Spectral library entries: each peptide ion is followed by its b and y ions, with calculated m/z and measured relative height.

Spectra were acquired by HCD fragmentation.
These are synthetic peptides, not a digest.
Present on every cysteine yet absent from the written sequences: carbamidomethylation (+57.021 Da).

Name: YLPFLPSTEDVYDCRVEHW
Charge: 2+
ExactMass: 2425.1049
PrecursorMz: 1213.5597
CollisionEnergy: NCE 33
mz: [205.10, 277.15, 342.16, 374.21, 471.20, 521.28, 634.36, 726.37, 804.84, 848.36, 886.40, 896.88, 953.43, 1001.43, 1026.96, 1075.49, 1132.03, 1164.49, 1263.56, 1378.58, 1507.63, 1608.67, 1695.71, 1792.76, 1905.84]
intensity: [2, 26, 22, 20, 3, 45, 10, 7, 3, 3, 82, 79, 23, 10, 4, 33, 3, 23, 35, 18, 11, 6, 11, 100, 4]
ion: ["y_1+", "b_2+", "y_2+", "b_3+", "y_3+", "b_4+", "b_5+", "y_5+", "y_12++", "y_13++", "y_6+", "y_14++", "y_15++", "y_7+", "y_16++", "y_17++", "y_18++", "y_8+", "y_9+", "y_10+", "y_11+", "y_12+", "y_13+", "y_14+", "y_15+"]

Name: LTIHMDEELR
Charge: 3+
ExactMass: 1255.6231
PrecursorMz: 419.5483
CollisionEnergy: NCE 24
mz: [175.12, 215.14, 288.20, 417.25, 465.21, 521.75, 546.29, 572.28, 661.32, 711.35, 792.36, 929.41]
intensity: [4, 12, 13, 5, 100, 48, 8, 93, 16, 1, 34, 13]
ion: ["y_1+", "b_2+", "y_2+", "y_3+", "y_7++", "y_8++", "y_4+", "y_9++", "y_5+", "b_6+", "y_6+", "y_7+"]

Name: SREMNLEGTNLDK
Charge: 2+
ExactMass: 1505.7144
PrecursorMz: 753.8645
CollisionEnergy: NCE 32
mz: [147.11, 262.14, 373.18, 375.22, 430.70, 459.21, 489.27, 504.22, 509.73, 566.76, 590.31, 618.27, 623.30, 647.34, 680.81, 731.35, 776.38, 860.39, 889.46, 917.41, 1003.51, 1018.46, 1132.51, 1134.55, 1245.59, 1263.59, 1360.62]
intensity: [63, 99, 7, 36, 4, 3, 21, 7, 10, 3, 11, 25, 18, 47, 3, 51, 19, 100, 10, 39, 4, 37, 96, 4, 43, 9, 77]
ion: ["y_1+", "y_2+", "b_3+", "y_3+", "b_7++", "b_8++", "y_4+", "b_4+", "b_9++", "b_10++", "y_5+", "b_5+", "b_11++", "y_6+", "b_12++", "b_6+", "y_7+", "b_7+", "y_8+", "b_8+", "y_9+", "b_9+", "b_10+", "y_10+", "b_11+", "y_11+", "b_12+"]

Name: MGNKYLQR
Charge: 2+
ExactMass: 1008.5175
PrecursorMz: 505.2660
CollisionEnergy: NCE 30
mz: [175.12, 189.07, 303.11, 303.18, 354.21, 411.24, 416.26, 439.75, 579.32, 594.27, 707.42, 821.46, 835.41, 878.48]
intensity: [19, 13, 13, 12, 10, 24, 40, 55, 100, 9, 28, 13, 3, 35]
ion: ["y_1+", "b_2+", "b_3+", "y_2+", "y_5++", "y_6++", "y_3+", "y_7++", "y_4+", "b_5+", "y_5+", "y_6+", "b_7+", "y_7+"]

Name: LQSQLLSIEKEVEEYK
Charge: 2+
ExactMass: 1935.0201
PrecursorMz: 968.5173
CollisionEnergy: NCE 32
mz: [147.11, 242.15, 310.18, 329.18, 439.22, 457.24, 568.26, 570.32, 627.32, 635.36, 667.33, 683.41, 683.86, 740.40, 749.41, 770.44, 796.37, 804.43, 847.95, 883.52, 895.46, 911.98, 924.47, 1012.57, 1053.51, 1166.59, 1253.63, 1269.70, 1366.71, 1368.77, 1479.79, 1497.82, 1607.85, 1626.86, 1694.88]
intensity: [20, 89, 60, 59, 36, 31, 26, 32, 4, 2, 20, 9, 6, 6, 2, 5, 19, 9, 51, 3, 2, 13, 27, 3, 42, 28, 100, 9, 67, 8, 32, 7, 6, 10, 32]
ion: ["y_1+", "b_2+", "y_2+", "b_3+", "y_3+", "b_4+", "y_4+", "b_5+", "y_10++", "b_11++", "y_5+", "b_6+", "y_11++", "y_12++", "b_13++", "b_7+", "y_6+", "y_13++", "y_14++", "b_8+", "b_15++", "y_15++", "y_7+", "b_9+", "y_8+", "y_9+", "y_10+", "b_11+", "y_11+", "b_12+", "y_12+", "b_13+", "y_13+", "b_14+", "y_14+"]

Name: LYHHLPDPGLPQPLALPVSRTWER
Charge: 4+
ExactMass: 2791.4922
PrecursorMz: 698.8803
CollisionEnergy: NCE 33
mz: [175.12, 414.21, 438.72, 475.61, 515.76, 550.64, 551.27, 572.30, 607.84, 620.83, 664.36, 712.90, 768.43, 776.93, 825.44, 876.44, 910.51, 959.04, 1030.51, 1143.59]
intensity: [6, 4, 4, 3, 13, 3, 8, 6, 8, 1, 22, 100, 6, 5, 39, 7, 1, 2, 8, 9]
ion: ["y_1+", "b_3+", "b_7++", "y_12+++", "b_9++", "y_14+++", "b_4+", "b_10++", "y_10++", "b_11++", "b_5+", "y_12++", "b_21+++", "y_13++", "b_15++", "b_7+", "y_16++", "y_17++", "b_9+", "b_10+"]

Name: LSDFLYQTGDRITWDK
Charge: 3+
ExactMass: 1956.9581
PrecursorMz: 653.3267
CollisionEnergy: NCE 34
mz: [147.11, 201.12, 262.14, 316.15, 448.22, 463.22, 546.28, 549.27, 610.31, 662.35, 691.84, 748.38, 818.45, 821.91, 879.43, 906.43, 922.94, 990.50, 1091.55, 1219.61, 1382.67]
intensity: [100, 65, 44, 31, 24, 23, 11, 19, 24, 15, 69, 44, 26, 29, 29, 10, 26, 39, 58, 37, 44]
ion: ["y_1+", "b_2+", "y_2+", "b_3+", "y_3+", "b_4+", "y_9++", "y_4+", "y_10++", "y_5+", "y_11++", "y_12++", "y_6+", "y_13++", "y_14++", "b_15++", "y_15++", "y_8+", "y_9+", "y_10+", "y_11+"]

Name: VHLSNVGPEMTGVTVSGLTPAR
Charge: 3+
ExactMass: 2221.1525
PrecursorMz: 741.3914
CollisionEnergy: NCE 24
mz: [175.12, 237.13, 343.21, 350.22, 400.73, 437.25, 444.26, 451.26, 467.24, 500.79, 532.76, 551.29, 557.34, 583.29, 611.80, 614.36, 645.35, 650.36, 661.33, 701.39, 707.38, 711.86, 758.40, 761.39, 786.91, 800.46, 804.91, 833.42, 889.96, 901.51, 933.48, 940.48, 1000.58, 1057.60, 1064.52, 1158.65, 1165.57, 1222.59, 1289.69, 1321.66, 1422.70]
intensity: [2, 6, 23, 3, 2, 1, 24, 3, 5, 1, 5, 4, 11, 8, 15, 55, 1, 15, 14, 100, 10, 20, 3, 6, 3, 28, 10, 3, 3, 45, 10, 4, 6, 13, 8, 7, 4, 11, 2, 10, 2]
ion: ["y_1+", "b_2+", "y_3+", "b_3+", "y_8++", "b_4+", "y_4+", "y_9++", "b_9++", "y_10++", "b_10++", "b_5+", "y_5+", "b_11++", "b_12++", "y_6+", "y_13++", "b_6+", "b_13++", "y_7+", "b_7+", "b_14++", "y_15++", "b_15++", "y_16++", "y_8+", "b_16++", "b_17++", "b_18++", "y_9+", "b_9+", "b_19++", "y_10+", "y_11+", "b_10+", "y_12+", "b_11+", "b_12+", "y_13+", "b_13+", "b_14+"]

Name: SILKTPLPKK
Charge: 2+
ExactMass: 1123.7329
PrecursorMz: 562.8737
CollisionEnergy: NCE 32
mz: [147.11, 201.12, 275.21, 314.21, 320.71, 372.26, 406.27, 442.30, 462.82, 485.34, 519.36, 543.35, 582.40, 640.40, 683.45, 753.49, 811.54, 924.62, 978.63]
intensity: [28, 84, 15, 14, 4, 100, 12, 8, 36, 8, 6, 31, 74, 8, 92, 36, 63, 83, 8]
ion: ["y_1+", "b_2+", "y_2+", "b_3+", "b_6++", "y_3+", "y_7++", "b_4+", "y_8++", "y_4+", "y_9++", "b_5+", "y_5+", "b_6+", "y_6+", "b_7+", "y_7+", "y_8+", "b_9+"]

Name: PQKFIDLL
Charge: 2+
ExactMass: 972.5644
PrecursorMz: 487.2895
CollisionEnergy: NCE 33
mz: [132.10, 226.12, 245.19, 307.69, 354.21, 360.21, 365.20, 421.74, 473.30, 501.28, 614.37, 729.39, 748.46, 842.48, 876.52]
intensity: [68, 51, 42, 5, 32, 3, 72, 30, 10, 39, 33, 100, 18, 28, 10]
ion: ["y_1+", "b_2+", "y_2+", "b_5++", "b_3+", "y_3+", "b_6++", "b_7++", "y_4+", "b_4+", "b_5+", "b_6+", "y_6+", "b_7+", "y_7+"]

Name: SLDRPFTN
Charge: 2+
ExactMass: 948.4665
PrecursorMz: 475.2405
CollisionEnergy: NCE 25
mz: [133.06, 201.12, 234.11, 316.15, 358.69, 381.18, 409.21, 431.72, 472.25, 478.23, 569.30, 634.33, 716.37, 749.36, 817.42, 862.44]
intensity: [40, 31, 16, 3, 2, 1, 8, 2, 16, 8, 2, 9, 33, 100, 45, 3]
ion: ["y_1+", "b_2+", "y_2+", "b_3+", "b_6++", "y_3+", "b_7++", "y_7++", "b_4+", "y_4+", "b_5+", "y_5+", "b_6+", "y_6+", "b_7+", "y_7+"]

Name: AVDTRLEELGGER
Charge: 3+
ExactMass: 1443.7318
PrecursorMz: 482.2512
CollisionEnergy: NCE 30
mz: [171.11, 175.12, 361.18, 418.20, 529.78, 531.29, 571.30, 580.31, 637.82, 660.33, 687.35, 785.42, 789.37, 902.46, 914.46]
intensity: [9, 4, 2, 13, 1, 6, 2, 49, 100, 3, 7, 2, 2, 3, 5]
ion: ["b_2+", "y_1+", "y_3+", "y_4+", "y_9++", "y_5+", "b_11++", "y_10++", "y_11++", "y_6+", "y_12++", "b_7+", "y_7+", "y_8+", "b_8+"]

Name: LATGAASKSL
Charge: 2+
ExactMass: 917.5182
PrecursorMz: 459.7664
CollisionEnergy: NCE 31
mz: [132.10, 185.13, 219.13, 286.18, 288.67, 347.23, 367.71, 394.22, 434.26, 505.30, 576.34, 633.36, 700.40, 734.40, 787.43, 805.44]
intensity: [27, 100, 25, 13, 4, 35, 10, 58, 47, 65, 45, 74, 6, 81, 18, 35]
ion: ["y_1+", "b_2+", "y_2+", "b_3+", "y_6++", "y_3+", "y_8++", "b_9++", "y_4+", "y_5+", "y_6+", "y_7+", "b_8+", "y_8+", "b_9+", "y_9+"]

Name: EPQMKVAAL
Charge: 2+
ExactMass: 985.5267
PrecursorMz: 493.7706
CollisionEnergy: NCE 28
mz: [132.10, 203.14, 227.10, 274.18, 373.24, 380.72, 429.25, 632.38, 713.37, 760.44, 784.40, 855.44]
intensity: [100, 61, 2, 4, 4, 4, 25, 29, 2, 13, 3, 7]
ion: ["y_1+", "y_2+", "b_2+", "y_3+", "y_4+", "y_7++", "y_8++", "y_6+", "b_6+", "y_7+", "b_7+", "b_8+"]